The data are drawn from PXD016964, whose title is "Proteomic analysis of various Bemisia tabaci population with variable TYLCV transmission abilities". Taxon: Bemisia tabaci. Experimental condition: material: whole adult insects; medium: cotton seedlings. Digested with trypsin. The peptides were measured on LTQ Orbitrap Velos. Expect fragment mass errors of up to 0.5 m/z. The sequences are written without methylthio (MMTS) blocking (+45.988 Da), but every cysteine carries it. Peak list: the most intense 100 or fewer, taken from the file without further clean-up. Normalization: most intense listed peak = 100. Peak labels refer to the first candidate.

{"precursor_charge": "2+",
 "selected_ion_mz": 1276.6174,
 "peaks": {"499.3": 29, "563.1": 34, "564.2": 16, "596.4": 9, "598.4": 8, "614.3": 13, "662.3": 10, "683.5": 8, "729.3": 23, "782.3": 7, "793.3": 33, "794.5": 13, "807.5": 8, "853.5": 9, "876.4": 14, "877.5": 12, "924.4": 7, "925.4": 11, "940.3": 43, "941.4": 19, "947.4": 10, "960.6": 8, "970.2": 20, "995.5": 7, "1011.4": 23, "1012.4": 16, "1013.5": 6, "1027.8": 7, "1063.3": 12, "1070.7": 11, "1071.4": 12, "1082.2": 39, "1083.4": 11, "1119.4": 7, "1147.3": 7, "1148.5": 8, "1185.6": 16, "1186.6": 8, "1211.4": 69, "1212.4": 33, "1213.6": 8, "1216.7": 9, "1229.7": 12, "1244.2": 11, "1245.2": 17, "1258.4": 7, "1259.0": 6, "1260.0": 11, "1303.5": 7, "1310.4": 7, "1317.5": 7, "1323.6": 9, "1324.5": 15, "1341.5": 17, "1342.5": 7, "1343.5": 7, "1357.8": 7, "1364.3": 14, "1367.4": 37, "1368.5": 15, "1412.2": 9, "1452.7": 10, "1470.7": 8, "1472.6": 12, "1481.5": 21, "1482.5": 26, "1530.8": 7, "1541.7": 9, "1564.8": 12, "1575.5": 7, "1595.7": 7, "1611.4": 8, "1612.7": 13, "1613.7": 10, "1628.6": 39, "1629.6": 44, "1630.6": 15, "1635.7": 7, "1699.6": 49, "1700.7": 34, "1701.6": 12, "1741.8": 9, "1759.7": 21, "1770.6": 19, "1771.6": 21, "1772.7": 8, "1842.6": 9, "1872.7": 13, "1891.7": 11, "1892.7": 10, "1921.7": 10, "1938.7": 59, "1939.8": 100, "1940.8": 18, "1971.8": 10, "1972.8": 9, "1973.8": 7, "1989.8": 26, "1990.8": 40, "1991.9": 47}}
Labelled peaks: y5 (563.1) | y5 isotope (564.2) | b9 (782.3) | y7 (793.3) | b11 (924.4) | y8 (940.3) | y8 isotope (941.4) | y9 (1011.4) | y9 isotope (1012.4) | y20²⁺ (1027.8) | b12 (1071.4) | y10 (1082.2) | y10 isotope (1083.4) | y11 (1211.4) | y11 isotope (1212.4) | y12 (1310.4) | b15-NH3 (1324.5) | b15 (1341.5) | b15 isotope (1342.5) | y13 (1367.4) | y13 isotope (1368.5) | b16 (1470.7) | y14 (1481.5) | b17 (1541.7) | b18-NH3 (1595.7) | b18 (1612.7) | b18 isotope (1613.7) | y15 (1628.6) | y15 isotope (1629.6) | y16 (1699.6) | y16 isotope (1700.7) | b19 (1759.7) | y17 (1770.6) | y17 isotope (1771.6) | b20-H2O (1872.7) | y19-NH3 (1921.7) | y19 (1938.7) | b21-H2O (1971.8) | b21-H2O isotope (1972.8) | b21 (1989.8)
ID: GVVATADPAAAFNGVEAAFMVGSM(ox)PR
Assignment confidence: secure, 99%
Monoisotopic mass: 2551.2199 Da; Matched intensity: 53%; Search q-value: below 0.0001; Organism: Bemisia tabaci; Precursor neutral mass: 2551.220 Da